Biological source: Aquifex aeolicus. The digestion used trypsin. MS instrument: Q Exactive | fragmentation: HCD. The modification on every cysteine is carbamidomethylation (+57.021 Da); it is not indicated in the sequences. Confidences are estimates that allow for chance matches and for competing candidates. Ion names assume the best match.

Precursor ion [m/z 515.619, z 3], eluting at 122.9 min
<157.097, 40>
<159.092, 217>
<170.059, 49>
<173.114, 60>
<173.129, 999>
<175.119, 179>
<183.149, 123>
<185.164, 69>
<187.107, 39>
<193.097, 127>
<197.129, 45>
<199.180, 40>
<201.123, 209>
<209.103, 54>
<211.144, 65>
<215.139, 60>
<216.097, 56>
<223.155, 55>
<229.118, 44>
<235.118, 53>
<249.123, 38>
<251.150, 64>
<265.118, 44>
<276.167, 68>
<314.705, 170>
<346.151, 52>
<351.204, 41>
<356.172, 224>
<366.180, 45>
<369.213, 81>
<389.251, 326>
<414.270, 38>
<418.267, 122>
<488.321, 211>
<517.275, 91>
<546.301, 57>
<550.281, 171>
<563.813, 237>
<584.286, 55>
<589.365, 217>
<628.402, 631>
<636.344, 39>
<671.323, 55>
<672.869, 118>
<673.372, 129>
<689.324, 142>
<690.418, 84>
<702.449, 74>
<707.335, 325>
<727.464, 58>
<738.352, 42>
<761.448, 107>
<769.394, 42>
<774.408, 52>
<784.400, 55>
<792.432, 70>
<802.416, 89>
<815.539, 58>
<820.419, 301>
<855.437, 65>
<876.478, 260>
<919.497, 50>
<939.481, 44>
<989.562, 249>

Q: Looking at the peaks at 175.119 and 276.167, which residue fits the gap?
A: Spacing 101.048 -> threonine (T), residue mass 101.048.

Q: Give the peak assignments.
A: 175.119 [y1 +R], 276.167 [y2 +T], 389.251 [y3 +L], 488.321 [y4 +V], 589.365 [y5 +T], 690.418 [y6 +T], 761.448 [y7 +A], 876.478 [y8 +D], 989.562 [y9 +L], 563.813 [y10++ +H], 672.869 [y12++ +FA], 201.123 [b2 +SI], 784.400 [b7], 855.437 [b8 +A], 173.129 [a2], 197.129 [int. LT-H2O], 209.103 [int. AH], 215.139 [int. LT], 223.155 [int. HL-CO], 229.118 [int. LD], 251.150 [int. HL], 356.172 [int. FAH], 366.180 [int. HLD], 673.372 [y12++ isotope]

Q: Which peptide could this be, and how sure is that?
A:
* SIFAHLDATTVLTR, near certain

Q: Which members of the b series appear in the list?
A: b2, b7 and b8.